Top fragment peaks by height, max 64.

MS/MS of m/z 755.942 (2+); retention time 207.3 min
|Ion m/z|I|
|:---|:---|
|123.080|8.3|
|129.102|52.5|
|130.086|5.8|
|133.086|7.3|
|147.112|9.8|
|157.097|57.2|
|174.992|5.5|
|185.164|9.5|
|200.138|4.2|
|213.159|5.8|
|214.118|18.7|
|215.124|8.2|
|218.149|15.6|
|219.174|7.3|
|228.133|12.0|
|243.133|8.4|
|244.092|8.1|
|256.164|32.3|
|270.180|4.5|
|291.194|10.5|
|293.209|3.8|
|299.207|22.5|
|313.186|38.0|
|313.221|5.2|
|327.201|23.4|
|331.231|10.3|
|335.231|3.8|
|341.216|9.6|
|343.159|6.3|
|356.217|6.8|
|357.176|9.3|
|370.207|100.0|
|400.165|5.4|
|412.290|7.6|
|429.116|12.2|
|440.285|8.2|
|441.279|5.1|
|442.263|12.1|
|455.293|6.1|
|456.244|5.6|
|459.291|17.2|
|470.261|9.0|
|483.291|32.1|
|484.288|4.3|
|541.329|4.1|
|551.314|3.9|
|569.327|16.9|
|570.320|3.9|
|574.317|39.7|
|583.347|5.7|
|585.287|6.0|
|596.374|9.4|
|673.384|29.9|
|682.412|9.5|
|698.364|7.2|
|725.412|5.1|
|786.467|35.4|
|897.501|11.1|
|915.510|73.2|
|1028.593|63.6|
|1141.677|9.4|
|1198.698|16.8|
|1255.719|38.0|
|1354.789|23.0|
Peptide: [Carbamyl]-IVGGLIELVDQLAK (0.99)
Modifications: carbamylation on the N-terminus
Theoretical neutral mass: 1509.8766 Da
Share of listed intensity explained: 83%
Species: Homo sapiens
Matched peaks:
a1+ 129.10
y1-NH3+ 130.09
y1+ 147.11
b1+ 157.10
int LV-CO 185.16
y2-H2O+ 200.14
int LV 213.16
int VGG 214.12
y2+ 218.15
int GGL 228.13
int IE 243.13
int DQ 244.09
b2+ 256.16
b3+ 313.19
y3-H2O+ 313.22
int VGGL 327.20
y3+ 331.23
int GGLI 341.22
int VDQ 343.16
int LIE 356.22
int DQL 357.18
b4+ 370.21
y4-H2O+ 441.28
y4-NH3+ 442.26
a5+ 455.29
int LVDQ 456.24
y4+ 459.29
b5+ 483.29
y5+ 574.32
b6+ 596.37
y6+ 673.38
b7+ 725.41
y7+ 786.47
y8-H2O+ 897.50
y8+ 915.51
y9+ 1028.59
y10+ 1141.68
y11+ 1198.70
y12+ 1255.72
y13+ 1354.79

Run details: Derived from Homo sapiens. Sample details: run type: fraction series; strain: HEK293; material: cells; dose: 1 mg peptide; fraction: 01. Enzyme: trypsin. Ion dissociation was performed by HCD.